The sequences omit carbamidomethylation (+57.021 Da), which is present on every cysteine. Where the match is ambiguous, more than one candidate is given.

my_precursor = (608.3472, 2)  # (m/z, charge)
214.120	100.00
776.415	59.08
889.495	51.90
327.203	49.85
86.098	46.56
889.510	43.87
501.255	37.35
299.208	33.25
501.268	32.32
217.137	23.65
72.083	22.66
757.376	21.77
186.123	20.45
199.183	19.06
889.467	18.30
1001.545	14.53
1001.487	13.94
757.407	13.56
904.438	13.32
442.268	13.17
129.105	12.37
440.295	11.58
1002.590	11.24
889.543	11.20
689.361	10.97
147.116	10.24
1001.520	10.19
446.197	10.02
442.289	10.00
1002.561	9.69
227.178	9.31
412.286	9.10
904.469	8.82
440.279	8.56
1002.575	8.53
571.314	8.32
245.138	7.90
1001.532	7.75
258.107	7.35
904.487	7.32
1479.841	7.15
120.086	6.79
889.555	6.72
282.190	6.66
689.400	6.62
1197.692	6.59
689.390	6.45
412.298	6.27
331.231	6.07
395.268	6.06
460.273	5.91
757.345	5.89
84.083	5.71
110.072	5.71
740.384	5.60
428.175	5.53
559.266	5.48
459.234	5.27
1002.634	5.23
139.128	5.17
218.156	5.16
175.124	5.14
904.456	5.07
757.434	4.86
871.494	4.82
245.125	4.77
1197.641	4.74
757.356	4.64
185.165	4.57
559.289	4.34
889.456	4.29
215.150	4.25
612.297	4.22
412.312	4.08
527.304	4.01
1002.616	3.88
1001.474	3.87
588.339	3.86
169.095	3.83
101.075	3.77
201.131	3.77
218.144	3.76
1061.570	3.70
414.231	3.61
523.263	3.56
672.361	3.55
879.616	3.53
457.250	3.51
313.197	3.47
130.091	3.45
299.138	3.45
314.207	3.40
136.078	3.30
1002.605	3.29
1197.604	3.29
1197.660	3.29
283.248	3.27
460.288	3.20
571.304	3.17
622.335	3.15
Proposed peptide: GGVILSTQELAK (0.99)
Modified residues: none | Chemical formula: C53H94N14O18 | Precursor mass error: -5.9 ppm | Share of listed intensity explained: 41% | Cleavages seen: 7 of 11 | Protein: Serine hydroxymethyltransferase (glyA, A0ABN8USW8) | Taxon: Streptomyces globisporus | Neutral mass: 1214.680 Da
Fragment assignments: 214.12 -> b3, 776.42 -> y7, 889.50 -> y8, 327.20 -> b4, 86.10 -> immonium L/I, 299.21 -> a4, 72.08 -> immonium V, 186.12 -> a3, 442.27 -> y4-18, 1002.59 -> y9, 440.28 -> b5, 689.39 -> y6, 331.23 -> y3, 460.27 -> y4, 871.49 -> y8-18, 588.34 -> y5, 672.36 -> y6-17, 314.21 -> y3-17, 571.30 -> y5-17

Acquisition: The sample under study is from Streptomyces globisporus. Cleaved with trypsin. Source instrument: TripleTOF 5600.